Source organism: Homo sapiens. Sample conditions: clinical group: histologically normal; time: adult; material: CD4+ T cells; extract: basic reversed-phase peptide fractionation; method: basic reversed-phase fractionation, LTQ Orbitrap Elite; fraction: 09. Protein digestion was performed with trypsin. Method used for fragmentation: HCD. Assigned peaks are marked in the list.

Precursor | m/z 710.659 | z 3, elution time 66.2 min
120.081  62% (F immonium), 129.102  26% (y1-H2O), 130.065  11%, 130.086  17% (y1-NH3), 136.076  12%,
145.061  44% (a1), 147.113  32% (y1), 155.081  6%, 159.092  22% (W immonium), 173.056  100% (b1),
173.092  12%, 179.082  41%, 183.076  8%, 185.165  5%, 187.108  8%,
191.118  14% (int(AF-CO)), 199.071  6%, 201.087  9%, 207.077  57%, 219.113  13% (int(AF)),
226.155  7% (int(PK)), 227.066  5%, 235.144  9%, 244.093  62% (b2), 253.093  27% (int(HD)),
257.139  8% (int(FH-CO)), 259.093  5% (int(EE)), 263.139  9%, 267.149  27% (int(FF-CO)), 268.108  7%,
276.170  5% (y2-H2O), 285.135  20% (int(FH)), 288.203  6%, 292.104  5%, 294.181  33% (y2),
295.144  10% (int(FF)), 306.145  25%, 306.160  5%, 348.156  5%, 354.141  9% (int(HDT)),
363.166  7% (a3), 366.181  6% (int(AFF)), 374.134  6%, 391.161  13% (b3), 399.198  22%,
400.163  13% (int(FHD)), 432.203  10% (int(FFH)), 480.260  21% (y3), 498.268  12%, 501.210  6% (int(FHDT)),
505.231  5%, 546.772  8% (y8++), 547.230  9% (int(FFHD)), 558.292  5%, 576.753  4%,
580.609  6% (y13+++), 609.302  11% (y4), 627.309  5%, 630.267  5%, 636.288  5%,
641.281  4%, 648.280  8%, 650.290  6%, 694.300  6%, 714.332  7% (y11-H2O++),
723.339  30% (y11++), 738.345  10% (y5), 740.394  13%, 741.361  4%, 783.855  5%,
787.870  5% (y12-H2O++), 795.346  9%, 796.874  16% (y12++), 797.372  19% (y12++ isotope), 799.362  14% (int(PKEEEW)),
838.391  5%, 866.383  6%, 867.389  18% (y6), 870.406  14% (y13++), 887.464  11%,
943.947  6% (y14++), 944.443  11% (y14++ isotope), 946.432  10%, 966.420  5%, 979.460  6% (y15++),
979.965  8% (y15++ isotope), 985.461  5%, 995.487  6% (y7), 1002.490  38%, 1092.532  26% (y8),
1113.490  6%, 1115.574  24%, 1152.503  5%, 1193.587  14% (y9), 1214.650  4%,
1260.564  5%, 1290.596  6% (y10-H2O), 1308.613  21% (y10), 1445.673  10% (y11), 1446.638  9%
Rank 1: [Carbamyl]-EAFFFHDTPKEEEWFK
Confidence: 0.99
Molecular formula: C102H132N22O29
Calculated monoisotopic mass: 2128.9531 Da
Protein: Type II inositol 1,4,5-trisphosphate 5-phosphatase (INPP5B, P32019)
Residues: 389-404
Species: Homo sapiens
Neutral mass: 2128.955 Da
Stretches of unproven order: none